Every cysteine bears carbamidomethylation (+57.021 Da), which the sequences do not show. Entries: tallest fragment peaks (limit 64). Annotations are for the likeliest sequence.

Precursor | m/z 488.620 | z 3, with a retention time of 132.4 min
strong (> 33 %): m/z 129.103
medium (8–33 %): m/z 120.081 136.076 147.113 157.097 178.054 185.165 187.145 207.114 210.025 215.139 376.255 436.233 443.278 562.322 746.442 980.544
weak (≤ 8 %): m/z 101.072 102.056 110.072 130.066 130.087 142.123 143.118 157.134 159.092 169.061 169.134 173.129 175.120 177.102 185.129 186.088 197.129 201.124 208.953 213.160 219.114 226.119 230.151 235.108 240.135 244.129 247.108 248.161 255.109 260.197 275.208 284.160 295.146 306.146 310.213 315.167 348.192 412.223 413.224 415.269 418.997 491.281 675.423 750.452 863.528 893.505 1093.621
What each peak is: 147.113 = y1, 248.161 = y2, 376.255 = y3, 491.281 = y4, 562.322 = y5, 746.442 = y7, 893.505 = y8, 980.544 = y9, 1093.621 = y10, 157.097 = b2, 130.087 = y1-NH3, 230.151 = y2-H2O, 129.103 = a2, 157.134 = internal-AL-CO, 173.129 = internal-LS-CO, 185.129 = internal-AL, 185.165 = internal-VL-CO, 187.145 = internal-LT-CO, 197.129 = internal-LT-H2O, 201.124 = internal-LS, 207.114 = internal-SF-CO, 213.160 = internal-VL, 215.139 = internal-LT, 219.114 = internal-FA, 235.108 = internal-SF, 244.129 = internal-DK, 306.146 = internal-SFA, 315.167 = internal-ADK, 348.192 = internal-LSF, 120.081 = imm F
Candidate: GVLTLSFALADKTK
ID confidence: near certain
Intensity explained: 67%
Cleavages seen: 10 of 13
Protein match: Phosphopentomutase (PGM2, Q96G03)

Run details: Derived from Homo sapiens. Sample conditions: material: peripheral blood mononuclear cells; treatment: inflammatory stimulation; extract: cytoplasmic protein fraction; method: Q Exactive, shotgun LC-MS/MS. The digest was prepared with trypsin. The data were collected using HCD fragmentation.